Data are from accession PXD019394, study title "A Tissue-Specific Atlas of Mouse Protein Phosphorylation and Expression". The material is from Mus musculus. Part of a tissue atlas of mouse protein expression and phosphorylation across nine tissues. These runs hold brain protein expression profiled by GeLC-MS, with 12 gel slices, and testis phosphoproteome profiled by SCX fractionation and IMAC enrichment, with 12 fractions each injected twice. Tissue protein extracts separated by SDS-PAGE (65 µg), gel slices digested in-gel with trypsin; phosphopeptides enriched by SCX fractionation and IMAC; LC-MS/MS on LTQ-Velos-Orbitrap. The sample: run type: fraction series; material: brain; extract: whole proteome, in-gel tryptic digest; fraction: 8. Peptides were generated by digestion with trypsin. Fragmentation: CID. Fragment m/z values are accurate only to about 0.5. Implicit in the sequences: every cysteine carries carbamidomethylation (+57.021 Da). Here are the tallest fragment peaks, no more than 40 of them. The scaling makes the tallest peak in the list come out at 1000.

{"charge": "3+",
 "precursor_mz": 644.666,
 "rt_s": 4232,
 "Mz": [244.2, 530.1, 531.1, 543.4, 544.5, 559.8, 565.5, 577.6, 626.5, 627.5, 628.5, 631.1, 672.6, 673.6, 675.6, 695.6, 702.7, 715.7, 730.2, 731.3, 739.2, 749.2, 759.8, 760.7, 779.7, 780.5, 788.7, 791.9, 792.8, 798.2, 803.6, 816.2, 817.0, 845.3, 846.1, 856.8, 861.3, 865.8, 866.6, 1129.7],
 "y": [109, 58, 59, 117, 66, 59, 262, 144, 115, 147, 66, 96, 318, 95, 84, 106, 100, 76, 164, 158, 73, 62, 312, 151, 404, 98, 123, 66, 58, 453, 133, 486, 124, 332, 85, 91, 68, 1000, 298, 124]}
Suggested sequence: AMVLNEVDKEMESVIPK
P(correct): 99%
Chemical formula: C83H142N20O28S2 | Explained intensity: 66% | Bond coverage: 11 of 16 | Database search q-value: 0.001 | Protein match: Oxysterol-binding protein-related protein 1 (Osbpl1a, Q91XL9) | Residues the ladder does not order: A1-M2, E6-D8, K9-E10, P16-K17
Labelled peaks: 244.2 [y2+]; 543.4 [y5+]; 672.6 [y6+]; 803.6 [y7+]; 531.1 [y9++]; 702.7 [y12++]; 759.8 [y13++]; 816.2 [y14++]; 865.8 [y15++]; 577.6 [y15+++]; 1129.7 [b10+]; 565.5 [b10++]; 631.1 [b11++]; 695.6 [b12++]; 739.2 [b13++]; 788.7 [b14++]; 845.3 [b15++]; 730.2 [b13-H2O++]; 779.7 [b14-H2O++]; 673.6 [y6+ isotope]